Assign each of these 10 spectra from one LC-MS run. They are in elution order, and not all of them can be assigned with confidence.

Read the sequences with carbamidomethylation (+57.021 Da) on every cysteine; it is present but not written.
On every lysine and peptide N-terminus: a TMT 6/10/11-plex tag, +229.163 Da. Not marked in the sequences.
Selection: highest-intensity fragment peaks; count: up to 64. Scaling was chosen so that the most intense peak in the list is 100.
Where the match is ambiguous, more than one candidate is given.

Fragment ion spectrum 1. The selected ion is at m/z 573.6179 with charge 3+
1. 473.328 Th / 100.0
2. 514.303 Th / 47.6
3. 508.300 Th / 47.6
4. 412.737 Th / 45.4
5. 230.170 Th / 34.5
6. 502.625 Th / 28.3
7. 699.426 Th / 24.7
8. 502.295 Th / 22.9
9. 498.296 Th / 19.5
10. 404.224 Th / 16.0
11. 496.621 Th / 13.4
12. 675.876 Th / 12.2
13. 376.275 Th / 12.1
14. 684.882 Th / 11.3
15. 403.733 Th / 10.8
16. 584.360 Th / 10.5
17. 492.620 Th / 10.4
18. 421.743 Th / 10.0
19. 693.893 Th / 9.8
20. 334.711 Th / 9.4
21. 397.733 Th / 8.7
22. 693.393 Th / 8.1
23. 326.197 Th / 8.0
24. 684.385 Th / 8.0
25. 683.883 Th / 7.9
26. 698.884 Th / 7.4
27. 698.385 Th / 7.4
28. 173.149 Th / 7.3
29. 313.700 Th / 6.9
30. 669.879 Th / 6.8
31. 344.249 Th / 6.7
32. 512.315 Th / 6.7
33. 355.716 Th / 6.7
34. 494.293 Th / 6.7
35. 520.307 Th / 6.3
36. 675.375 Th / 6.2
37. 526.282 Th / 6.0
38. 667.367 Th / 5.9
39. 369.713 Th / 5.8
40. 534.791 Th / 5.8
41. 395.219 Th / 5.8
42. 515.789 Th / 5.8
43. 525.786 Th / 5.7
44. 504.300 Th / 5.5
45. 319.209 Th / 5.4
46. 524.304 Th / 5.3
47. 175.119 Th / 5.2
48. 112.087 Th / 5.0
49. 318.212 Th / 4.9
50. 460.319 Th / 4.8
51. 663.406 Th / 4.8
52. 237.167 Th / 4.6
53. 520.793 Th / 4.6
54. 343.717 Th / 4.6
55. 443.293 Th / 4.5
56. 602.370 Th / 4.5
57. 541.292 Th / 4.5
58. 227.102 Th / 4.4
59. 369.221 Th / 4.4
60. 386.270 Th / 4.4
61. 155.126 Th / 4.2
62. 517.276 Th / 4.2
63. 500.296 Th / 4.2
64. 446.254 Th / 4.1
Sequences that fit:
* RGS[Phospho]RSS[Phospho]PEPK 50%
* RGSRS[Phospho]S[Phospho]PEPK 35%
* RGS[Phospho]RS[Phospho]SPEPK 15%
Same sequence; the site is what is uncertain.
Observed mass: 1717.832 Da
Labelled peaks (top candidate):
m/z 112.087: immonium R-NH3
m/z 230.170: intact tag
m/z 237.167: y2++
m/z 334.711: b4-H3PO4++
m/z 376.275: y1
m/z 386.270: b1
m/z 443.293: b2
m/z 473.328: y2
m/z 512.315: b3-H3PO4
m/z 584.360: y3-H2O
m/z 602.370: y3
m/z 699.426: y4

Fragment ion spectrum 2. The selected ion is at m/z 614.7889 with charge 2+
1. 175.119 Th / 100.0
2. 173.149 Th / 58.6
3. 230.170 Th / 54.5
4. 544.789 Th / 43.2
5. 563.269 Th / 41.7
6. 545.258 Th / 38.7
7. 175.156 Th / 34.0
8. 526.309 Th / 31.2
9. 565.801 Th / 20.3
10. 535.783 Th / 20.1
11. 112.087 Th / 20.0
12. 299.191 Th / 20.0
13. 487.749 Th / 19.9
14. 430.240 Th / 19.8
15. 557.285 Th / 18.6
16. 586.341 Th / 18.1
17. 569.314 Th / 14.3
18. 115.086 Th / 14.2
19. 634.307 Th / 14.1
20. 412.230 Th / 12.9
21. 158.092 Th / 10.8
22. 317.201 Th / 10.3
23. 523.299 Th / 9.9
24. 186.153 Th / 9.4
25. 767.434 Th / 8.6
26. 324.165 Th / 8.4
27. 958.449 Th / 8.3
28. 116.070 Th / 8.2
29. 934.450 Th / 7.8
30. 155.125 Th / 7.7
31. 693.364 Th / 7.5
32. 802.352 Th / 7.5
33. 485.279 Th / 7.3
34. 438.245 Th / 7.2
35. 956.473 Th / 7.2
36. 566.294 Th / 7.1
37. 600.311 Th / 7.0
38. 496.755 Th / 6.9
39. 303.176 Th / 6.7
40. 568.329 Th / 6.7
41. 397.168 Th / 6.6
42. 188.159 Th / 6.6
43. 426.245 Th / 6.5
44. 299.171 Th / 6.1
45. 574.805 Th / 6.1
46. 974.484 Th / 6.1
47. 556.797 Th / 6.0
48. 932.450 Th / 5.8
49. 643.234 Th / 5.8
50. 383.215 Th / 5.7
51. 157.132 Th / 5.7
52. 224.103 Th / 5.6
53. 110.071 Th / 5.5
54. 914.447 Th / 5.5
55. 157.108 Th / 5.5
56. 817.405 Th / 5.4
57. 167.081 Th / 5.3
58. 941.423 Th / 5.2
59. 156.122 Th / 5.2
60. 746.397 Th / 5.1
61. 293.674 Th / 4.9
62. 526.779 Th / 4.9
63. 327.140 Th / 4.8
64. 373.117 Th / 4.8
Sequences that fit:
* S[Phospho]MDAPSRR 95%
Observed mass: 1227.563 Da
Labelled peaks:
m/z 112.087: immonium R-NH3
m/z 157.108: y1-H2O
m/z 158.092: y1-NH3
m/z 175.119: y1
m/z 230.170: intact tag
m/z 293.674: y5++
m/z 397.168: b1
m/z 412.230: internal-APSR
m/z 545.258: b3-H3PO4
m/z 565.801: precursor-H3PO4++
m/z 568.329: y5-H2O
m/z 569.314: y5-NH3
m/z 586.341: y5
m/z 643.234: b3
m/z 956.473: b7-H3PO4

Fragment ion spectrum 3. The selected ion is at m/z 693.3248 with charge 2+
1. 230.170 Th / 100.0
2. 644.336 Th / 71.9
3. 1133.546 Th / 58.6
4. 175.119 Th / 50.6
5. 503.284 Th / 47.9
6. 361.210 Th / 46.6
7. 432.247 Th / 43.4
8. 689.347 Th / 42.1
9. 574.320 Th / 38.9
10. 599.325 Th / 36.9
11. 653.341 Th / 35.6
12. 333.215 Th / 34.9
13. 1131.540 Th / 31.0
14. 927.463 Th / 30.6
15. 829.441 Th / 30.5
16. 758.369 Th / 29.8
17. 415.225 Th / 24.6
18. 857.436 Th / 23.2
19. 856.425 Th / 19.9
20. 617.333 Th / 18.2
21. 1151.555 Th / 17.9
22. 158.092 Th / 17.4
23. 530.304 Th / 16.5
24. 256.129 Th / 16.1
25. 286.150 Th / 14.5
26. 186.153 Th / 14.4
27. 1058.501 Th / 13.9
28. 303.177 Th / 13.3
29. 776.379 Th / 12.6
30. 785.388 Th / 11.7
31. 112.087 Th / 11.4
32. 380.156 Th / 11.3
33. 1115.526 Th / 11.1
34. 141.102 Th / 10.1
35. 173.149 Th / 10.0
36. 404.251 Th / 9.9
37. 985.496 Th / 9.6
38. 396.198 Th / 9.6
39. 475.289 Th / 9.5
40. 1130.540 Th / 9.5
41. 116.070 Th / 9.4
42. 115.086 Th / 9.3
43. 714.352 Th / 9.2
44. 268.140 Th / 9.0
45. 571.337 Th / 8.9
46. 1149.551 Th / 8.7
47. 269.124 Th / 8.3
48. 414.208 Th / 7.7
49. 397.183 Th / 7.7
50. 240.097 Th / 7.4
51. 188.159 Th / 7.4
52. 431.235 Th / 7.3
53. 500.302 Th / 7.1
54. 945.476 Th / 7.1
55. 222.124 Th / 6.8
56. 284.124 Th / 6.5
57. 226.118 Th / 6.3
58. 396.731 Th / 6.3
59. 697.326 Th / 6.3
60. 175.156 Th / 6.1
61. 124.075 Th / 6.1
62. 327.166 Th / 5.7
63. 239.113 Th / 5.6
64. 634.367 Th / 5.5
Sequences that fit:
* MAAADS[Phospho]VQQR 99%
Observed mass: 1384.635 Da
Labelled peaks:
m/z 112.087: immonium R-NH3
m/z 158.092: y1-NH3
m/z 175.119: y1
m/z 230.170: intact tag
m/z 286.150: y2-NH3
m/z 303.177: y2
m/z 333.215: a1
m/z 361.210: b1
m/z 404.251: a2
m/z 414.208: y3-NH3
m/z 431.235: y3
m/z 432.247: b2
m/z 475.289: a3
m/z 503.284: b3
m/z 530.304: y4
m/z 574.320: b4
m/z 599.325: y5-H3PO4
m/z 644.336: precursor-H3PO4++
m/z 689.347: b5
m/z 714.352: y6-H3PO4
m/z 758.369: b6-H3PO4
m/z 785.388: y7-H3PO4
m/z 856.425: y8-H3PO4
m/z 857.436: b7-H3PO4
m/z 927.463: y9-H3PO4
m/z 985.496: b8-H3PO4

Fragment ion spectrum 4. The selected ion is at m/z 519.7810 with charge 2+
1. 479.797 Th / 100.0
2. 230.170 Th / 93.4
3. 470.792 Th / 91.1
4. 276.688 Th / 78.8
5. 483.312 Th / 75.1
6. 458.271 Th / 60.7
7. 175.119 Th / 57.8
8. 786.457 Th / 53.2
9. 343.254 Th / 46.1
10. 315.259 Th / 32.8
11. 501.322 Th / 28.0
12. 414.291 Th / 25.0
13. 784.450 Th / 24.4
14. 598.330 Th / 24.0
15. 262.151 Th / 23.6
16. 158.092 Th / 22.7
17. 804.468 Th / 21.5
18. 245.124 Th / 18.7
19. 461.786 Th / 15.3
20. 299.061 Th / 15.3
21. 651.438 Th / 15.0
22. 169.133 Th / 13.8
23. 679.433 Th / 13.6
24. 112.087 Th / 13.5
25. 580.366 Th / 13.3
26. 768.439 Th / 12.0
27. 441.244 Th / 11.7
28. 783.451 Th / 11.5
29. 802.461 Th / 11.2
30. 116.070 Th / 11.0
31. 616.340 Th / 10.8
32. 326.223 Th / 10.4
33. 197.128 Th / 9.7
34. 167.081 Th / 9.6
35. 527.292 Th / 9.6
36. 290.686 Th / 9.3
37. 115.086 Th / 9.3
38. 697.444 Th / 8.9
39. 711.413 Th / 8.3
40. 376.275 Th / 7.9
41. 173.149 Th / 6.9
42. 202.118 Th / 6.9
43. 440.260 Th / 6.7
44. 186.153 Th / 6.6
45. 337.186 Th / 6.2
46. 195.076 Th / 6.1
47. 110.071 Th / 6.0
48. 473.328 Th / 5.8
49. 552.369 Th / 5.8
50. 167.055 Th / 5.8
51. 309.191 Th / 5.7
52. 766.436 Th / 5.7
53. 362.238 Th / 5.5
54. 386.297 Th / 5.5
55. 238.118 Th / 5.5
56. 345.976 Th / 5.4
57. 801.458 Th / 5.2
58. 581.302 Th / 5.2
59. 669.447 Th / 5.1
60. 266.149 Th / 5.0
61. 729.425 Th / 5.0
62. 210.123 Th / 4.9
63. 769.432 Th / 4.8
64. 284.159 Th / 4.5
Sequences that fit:
* IAS[Phospho]PVSR 99%
Observed mass: 1037.547 Da
Labelled peaks:
m/z 112.087: immonium R-NH3
m/z 158.092: y1-NH3
m/z 169.133: internal-PV-CO
m/z 175.119: y1
m/z 197.128: internal-PV
m/z 230.170: intact tag
m/z 245.124: y2-NH3
m/z 262.151: y2
m/z 266.149: internal-PVS-H2O
m/z 284.159: internal-PVS
m/z 315.259: a1
m/z 343.254: b1
m/z 386.297: a2
m/z 414.291: b2
m/z 440.260: y4-H2O
m/z 441.244: y4-NH3
m/z 458.271: y4
m/z 470.792: precursor-H3PO4++
m/z 483.312: b3-H3PO4
m/z 527.292: y5-H3PO4
m/z 580.366: b4-H3PO4
m/z 598.330: y6-H3PO4
m/z 679.433: b5-H3PO4

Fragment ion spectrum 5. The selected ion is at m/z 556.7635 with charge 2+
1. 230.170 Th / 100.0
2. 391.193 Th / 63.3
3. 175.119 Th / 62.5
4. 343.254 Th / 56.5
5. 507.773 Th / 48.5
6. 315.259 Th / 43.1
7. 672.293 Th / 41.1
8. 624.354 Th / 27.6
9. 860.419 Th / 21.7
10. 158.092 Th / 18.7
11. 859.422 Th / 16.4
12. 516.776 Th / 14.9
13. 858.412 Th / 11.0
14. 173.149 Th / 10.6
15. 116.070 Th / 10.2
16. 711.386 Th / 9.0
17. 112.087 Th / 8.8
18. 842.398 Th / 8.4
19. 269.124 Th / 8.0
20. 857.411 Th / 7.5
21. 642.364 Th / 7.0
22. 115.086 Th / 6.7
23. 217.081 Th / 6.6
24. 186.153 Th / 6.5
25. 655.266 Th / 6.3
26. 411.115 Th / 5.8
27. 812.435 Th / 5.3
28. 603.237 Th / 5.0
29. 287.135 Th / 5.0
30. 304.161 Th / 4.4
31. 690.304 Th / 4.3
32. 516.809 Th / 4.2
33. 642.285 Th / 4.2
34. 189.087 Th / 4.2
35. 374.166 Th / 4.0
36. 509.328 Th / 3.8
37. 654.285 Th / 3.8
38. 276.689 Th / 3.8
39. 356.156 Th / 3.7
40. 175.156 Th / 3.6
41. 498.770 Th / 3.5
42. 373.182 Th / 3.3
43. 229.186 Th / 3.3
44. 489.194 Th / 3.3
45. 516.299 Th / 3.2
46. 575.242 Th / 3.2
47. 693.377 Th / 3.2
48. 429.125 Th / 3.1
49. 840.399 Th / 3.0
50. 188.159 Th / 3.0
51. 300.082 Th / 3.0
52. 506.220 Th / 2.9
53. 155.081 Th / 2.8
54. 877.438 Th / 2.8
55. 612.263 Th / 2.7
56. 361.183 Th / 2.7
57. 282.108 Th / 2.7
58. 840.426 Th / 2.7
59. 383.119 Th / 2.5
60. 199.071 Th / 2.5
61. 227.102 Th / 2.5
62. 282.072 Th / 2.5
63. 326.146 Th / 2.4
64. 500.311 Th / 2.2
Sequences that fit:
* LPS[Phospho]DSER 99%
Observed mass: 1111.512 Da
Labelled peaks:
m/z 112.087: immonium R-NH3
m/z 158.092: y1-NH3
m/z 175.119: y1
m/z 189.087: internal-SE-CO
m/z 199.071: internal-SE-H2O
m/z 217.081: internal-SE
m/z 230.170: intact tag
m/z 287.135: y2-NH3
m/z 304.161: y2
m/z 315.259: a1
m/z 343.254: b1
m/z 373.182: y3-H2O
m/z 374.166: y3-NH3
m/z 391.193: y3
m/z 489.194: y4-NH3
m/z 506.220: y4
m/z 507.773: precursor-H3PO4++
m/z 509.328: b3-H3PO4
m/z 575.242: y5-H3PO4
m/z 624.354: b4-H3PO4
m/z 672.293: y6-H3PO4
m/z 711.386: b5-H3PO4
m/z 840.426: b6-H3PO4

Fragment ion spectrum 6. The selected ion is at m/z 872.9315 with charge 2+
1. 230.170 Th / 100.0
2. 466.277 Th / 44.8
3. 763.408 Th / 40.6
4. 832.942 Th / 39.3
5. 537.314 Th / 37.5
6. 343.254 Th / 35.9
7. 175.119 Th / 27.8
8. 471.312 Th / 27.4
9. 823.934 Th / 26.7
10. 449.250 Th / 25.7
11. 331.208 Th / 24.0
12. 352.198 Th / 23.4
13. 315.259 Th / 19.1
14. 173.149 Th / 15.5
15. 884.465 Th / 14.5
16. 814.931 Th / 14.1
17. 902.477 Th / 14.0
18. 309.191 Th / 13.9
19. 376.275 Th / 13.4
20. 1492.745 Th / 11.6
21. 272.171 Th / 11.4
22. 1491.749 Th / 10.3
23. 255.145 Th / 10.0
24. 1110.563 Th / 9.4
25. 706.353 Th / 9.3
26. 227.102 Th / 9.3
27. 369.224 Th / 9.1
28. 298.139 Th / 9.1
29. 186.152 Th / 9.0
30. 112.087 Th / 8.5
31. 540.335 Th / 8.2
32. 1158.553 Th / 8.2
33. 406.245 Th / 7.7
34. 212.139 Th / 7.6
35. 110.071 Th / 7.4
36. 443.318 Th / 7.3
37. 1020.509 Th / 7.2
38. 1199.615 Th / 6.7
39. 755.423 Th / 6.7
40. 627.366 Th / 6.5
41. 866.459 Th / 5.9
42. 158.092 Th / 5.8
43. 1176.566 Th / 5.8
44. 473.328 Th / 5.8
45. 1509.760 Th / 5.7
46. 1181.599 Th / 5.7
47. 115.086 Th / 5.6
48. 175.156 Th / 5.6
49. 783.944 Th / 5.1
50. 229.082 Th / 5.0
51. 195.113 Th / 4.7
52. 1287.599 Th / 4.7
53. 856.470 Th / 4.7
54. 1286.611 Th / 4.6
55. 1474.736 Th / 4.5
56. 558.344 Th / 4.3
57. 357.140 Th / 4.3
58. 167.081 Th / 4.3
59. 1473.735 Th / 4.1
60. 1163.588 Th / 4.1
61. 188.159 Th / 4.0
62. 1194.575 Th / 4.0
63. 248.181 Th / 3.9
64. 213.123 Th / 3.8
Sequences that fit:
* LQSS[Phospho]QEPEAPPPR 95%
Observed mass: 1743.848 Da
Labelled peaks:
m/z 112.087: immonium R-NH3
m/z 158.092: y1-NH3
m/z 175.119: y1
m/z 195.113: internal-PP
m/z 227.102: internal-EP
m/z 230.170: intact tag
m/z 255.145: y2-NH3
m/z 272.171: y2
m/z 298.139: internal-PEA
m/z 315.259: a1
m/z 343.254: b1
m/z 352.198: y3-NH3
m/z 369.224: y3
m/z 443.318: a2
m/z 449.250: y4-NH3
m/z 466.277: y4
m/z 471.312: b2
m/z 537.314: y5
m/z 540.335: b3-H2O
m/z 558.344: b3
m/z 627.366: b4-H3PO4
m/z 755.423: b5-H3PO4
m/z 763.408: y7
m/z 823.934: precursor-H3PO4++
m/z 884.465: b6-H3PO4
m/z 1020.509: y9
m/z 1110.563: b8-H3PO4
m/z 1176.566: y11-H3PO4
m/z 1181.599: b9-H3PO4

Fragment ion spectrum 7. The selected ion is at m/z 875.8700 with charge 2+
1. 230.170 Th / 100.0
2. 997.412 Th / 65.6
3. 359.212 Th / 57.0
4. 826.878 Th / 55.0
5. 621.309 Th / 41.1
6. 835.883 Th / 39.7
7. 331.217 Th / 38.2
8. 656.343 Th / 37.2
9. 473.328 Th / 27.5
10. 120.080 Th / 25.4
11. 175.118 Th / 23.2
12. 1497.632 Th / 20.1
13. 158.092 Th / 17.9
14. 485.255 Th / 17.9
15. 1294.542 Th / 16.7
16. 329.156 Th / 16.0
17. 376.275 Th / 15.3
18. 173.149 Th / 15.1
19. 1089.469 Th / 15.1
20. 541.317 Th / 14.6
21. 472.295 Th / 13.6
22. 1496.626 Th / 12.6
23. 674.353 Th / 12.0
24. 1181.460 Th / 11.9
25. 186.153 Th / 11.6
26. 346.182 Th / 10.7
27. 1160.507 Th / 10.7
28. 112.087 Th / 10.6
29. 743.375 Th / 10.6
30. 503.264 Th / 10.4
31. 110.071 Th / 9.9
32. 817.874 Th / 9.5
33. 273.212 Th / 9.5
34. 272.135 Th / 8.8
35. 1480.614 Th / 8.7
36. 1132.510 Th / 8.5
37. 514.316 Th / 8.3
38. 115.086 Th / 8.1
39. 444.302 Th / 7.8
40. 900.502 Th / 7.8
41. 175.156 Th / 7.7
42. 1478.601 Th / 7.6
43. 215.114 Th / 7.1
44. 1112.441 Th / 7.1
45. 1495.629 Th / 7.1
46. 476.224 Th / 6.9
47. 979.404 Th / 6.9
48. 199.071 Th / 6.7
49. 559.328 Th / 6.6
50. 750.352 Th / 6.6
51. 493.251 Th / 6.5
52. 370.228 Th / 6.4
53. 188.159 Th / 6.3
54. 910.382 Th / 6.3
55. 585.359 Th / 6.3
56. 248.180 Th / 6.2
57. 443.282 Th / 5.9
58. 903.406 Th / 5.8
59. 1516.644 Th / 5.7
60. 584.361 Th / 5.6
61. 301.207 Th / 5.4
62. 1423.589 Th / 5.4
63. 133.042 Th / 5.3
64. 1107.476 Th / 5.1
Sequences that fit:
* ELS[Phospho]DSCEGAFGGGR 80%
* ELSDS[Phospho]CEGAFGGGR 15%
Same sequence; the site is what is uncertain.
Observed mass: 1749.725 Da
Labelled peaks (top candidate):
m/z 112.087: immonium R-NH3
m/z 120.080: immonium F
m/z 133.042: immonium C(cam)
m/z 158.092: y1-NH3
m/z 175.118: y1
m/z 215.114: y2-NH3
m/z 230.170: intact tag
m/z 272.135: y3-NH3
m/z 329.156: y4-NH3
m/z 331.217: a1
m/z 346.182: y4
m/z 359.212: b1
m/z 444.302: a2
m/z 472.295: b2
m/z 476.224: y5-NH3
m/z 493.251: y5
m/z 541.317: b3-H3PO4
m/z 621.309: y7
m/z 656.343: b4-H3PO4
m/z 743.375: b5-H3PO4
m/z 750.352: y8
m/z 826.878: precursor-H3PO4++
m/z 903.406: b6-H3PO4
m/z 910.382: y9
m/z 979.404: y10-H2O
m/z 997.412: y10
m/z 1089.469: b8-H3PO4
m/z 1112.441: y11
m/z 1160.507: b9-H3PO4
m/z 1181.460: y12-H3PO4
m/z 1294.542: y13-H3PO4

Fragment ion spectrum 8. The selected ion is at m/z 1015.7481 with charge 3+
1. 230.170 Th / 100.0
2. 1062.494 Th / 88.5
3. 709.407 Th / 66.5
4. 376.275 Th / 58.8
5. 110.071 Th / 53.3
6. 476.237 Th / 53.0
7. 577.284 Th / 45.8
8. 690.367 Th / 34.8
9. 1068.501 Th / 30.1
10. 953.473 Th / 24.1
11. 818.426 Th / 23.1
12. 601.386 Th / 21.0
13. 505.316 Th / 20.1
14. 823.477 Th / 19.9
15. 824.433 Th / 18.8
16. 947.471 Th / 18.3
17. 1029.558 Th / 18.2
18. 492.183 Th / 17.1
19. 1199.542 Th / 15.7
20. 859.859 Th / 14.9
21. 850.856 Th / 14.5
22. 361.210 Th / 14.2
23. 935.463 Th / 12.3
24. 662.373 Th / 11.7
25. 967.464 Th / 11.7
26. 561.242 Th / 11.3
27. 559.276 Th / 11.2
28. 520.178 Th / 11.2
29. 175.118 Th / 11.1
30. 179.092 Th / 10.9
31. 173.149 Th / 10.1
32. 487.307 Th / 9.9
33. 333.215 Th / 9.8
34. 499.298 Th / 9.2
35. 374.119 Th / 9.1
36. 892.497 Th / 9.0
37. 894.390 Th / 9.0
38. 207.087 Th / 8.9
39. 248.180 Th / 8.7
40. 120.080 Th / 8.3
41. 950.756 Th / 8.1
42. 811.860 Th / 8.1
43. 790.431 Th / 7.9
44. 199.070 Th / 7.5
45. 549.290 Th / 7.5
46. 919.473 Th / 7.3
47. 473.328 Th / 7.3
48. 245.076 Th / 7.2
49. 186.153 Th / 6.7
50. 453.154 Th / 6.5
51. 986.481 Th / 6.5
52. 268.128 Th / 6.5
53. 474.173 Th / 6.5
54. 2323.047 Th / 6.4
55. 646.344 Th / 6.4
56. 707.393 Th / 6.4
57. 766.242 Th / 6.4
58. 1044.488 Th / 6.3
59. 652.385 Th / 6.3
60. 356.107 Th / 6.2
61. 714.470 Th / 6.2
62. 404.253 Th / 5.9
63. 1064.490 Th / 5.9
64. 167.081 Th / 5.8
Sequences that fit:
* MDTIQEDPS[Phospho]TDS[Phospho]HMDEDGFEK 40%
* MDTIQEDPS[Phospho]T[Phospho]DSHMDEDGFEK 30%
* MDTIQEDPST[Phospho]DS[Phospho]HMDEDGFEK 25%
Same sequence; the site is what is uncertain.
Observed mass: 3044.222 Da
Labelled peaks (top candidate):
m/z 110.071: immonium H
m/z 120.080: immonium F
m/z 230.170: intact tag
m/z 245.076: internal-ED
m/z 333.215: a1
m/z 361.210: b1
m/z 376.275: y1
m/z 476.237: b2
m/z 487.307: y2-H2O
m/z 505.316: y2
m/z 549.290: a3
m/z 559.276: b3-H2O
m/z 577.284: b3
m/z 652.385: y3
m/z 662.373: a4
m/z 690.367: b4
m/z 709.407: y4
m/z 790.431: a5
m/z 818.426: b5
m/z 824.433: y5
m/z 919.473: a6
m/z 935.463: y6-H2O
m/z 947.471: b6
m/z 953.473: y6
m/z 1044.488: b7-H2O
m/z 1062.494: b7
m/z 1068.501: y7
m/z 1199.542: y8

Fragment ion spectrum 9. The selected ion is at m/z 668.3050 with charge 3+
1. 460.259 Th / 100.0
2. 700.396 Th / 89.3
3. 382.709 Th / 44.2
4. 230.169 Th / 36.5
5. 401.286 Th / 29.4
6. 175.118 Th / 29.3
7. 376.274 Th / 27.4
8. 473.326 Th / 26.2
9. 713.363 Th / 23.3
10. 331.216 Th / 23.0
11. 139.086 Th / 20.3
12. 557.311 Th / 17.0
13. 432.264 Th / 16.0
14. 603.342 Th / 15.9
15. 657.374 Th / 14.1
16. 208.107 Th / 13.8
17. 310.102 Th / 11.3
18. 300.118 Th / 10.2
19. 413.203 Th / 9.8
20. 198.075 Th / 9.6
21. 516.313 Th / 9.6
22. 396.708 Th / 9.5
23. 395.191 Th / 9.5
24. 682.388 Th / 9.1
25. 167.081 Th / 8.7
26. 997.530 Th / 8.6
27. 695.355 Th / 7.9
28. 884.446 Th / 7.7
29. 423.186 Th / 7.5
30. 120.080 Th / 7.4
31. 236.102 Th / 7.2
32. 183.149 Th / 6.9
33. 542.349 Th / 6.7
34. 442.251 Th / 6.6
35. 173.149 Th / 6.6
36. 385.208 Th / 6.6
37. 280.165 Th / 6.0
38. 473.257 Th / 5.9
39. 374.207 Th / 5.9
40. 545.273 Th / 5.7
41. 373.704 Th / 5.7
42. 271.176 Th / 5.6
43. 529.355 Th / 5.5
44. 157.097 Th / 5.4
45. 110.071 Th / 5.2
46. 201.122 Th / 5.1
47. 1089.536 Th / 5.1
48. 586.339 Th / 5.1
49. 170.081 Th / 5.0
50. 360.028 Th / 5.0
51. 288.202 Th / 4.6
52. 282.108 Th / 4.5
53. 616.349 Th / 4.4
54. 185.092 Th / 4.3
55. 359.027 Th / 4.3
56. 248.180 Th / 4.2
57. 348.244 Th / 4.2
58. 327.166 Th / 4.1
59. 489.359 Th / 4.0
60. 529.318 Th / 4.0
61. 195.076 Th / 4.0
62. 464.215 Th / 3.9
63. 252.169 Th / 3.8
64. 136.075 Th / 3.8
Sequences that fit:
* TEPSS[Phospho]PLS[Phospho]DPSDIIR 80%
* TEPS[Phospho]SPLS[Phospho]DPSDIIR 15%
Same sequence; the site is what is uncertain.
Observed mass: 2001.893 Da
Labelled peaks (top candidate):
m/z 157.097: internal-PS-CO
m/z 167.081: internal-PS-H2O
m/z 175.118: y1
m/z 185.092: internal-PS
m/z 230.169: intact tag
m/z 271.176: y2-NH3
m/z 282.108: internal-DPS-H2O
m/z 288.202: y2
m/z 300.118: internal-DPS
m/z 331.216: b1
m/z 401.286: y3
m/z 413.203: internal-PSDI
m/z 432.264: a2
m/z 442.251: b2-H2O
m/z 460.259: b2
m/z 516.313: y4
m/z 529.318: a3
m/z 557.311: b3
m/z 603.342: y5
m/z 682.388: y6-H2O
m/z 700.396: y6
m/z 713.363: b5-H3PO4
m/z 884.446: y8-H3PO4
m/z 997.530: y9-H3PO4

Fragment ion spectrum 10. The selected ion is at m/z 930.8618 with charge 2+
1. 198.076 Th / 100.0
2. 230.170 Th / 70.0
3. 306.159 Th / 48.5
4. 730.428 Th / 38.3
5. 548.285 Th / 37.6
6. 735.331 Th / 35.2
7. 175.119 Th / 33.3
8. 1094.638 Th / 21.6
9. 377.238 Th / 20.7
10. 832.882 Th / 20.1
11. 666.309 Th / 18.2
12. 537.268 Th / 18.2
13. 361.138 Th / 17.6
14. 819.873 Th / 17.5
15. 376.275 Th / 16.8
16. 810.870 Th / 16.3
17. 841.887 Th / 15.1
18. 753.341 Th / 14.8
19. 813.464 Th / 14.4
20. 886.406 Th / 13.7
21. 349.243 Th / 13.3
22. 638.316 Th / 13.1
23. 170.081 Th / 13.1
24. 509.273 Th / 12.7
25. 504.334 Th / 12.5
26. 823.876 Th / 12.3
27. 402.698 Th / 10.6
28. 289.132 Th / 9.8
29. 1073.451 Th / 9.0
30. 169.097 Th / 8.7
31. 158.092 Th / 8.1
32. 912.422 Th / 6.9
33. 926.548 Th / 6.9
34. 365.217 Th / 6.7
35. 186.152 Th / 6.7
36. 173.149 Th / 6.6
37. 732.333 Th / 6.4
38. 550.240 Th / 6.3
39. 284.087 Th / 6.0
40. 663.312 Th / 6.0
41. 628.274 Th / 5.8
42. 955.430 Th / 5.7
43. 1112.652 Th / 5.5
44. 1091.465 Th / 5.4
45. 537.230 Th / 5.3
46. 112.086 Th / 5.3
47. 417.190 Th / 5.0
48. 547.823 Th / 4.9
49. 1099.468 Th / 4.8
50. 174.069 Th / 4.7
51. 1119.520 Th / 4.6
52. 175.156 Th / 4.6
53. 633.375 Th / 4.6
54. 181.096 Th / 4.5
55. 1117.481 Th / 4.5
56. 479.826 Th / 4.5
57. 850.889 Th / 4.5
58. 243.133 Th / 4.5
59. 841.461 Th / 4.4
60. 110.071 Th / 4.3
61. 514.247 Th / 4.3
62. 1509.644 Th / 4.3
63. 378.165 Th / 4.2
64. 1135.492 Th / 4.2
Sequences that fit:
* FCESPT[Phospho]S[Phospho]DLEMR 95%
* FCES[Phospho]PTS[Phospho]DLEMR 5%
Same sequence; the site is what is uncertain.
Observed mass: 1859.709 Da
Labelled peaks (top candidate):
m/z 112.086: immonium R-NH3
m/z 158.092: y1-NH3
m/z 175.119: y1
m/z 230.170: intact tag
m/z 289.132: y2-NH3
m/z 306.159: y2
m/z 349.243: a1
m/z 377.238: b1
m/z 417.190: y3-H2O
m/z 509.273: a2
m/z 537.268: b2
m/z 548.285: y4
m/z 638.316: a3
m/z 663.312: y5
m/z 666.309: b3
m/z 732.333: y6-H3PO4
m/z 735.331: b4-H2O
m/z 753.341: b4

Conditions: Organism(s): Homo sapiens. Recorded for this sample: strain: KKU-055; material: biliary tract cancer cells; extract: IMAC phosphopeptide enrichment. Peptides were generated by digestion with trypsin. The mass spectrometer used for acquisition was Q Exactive.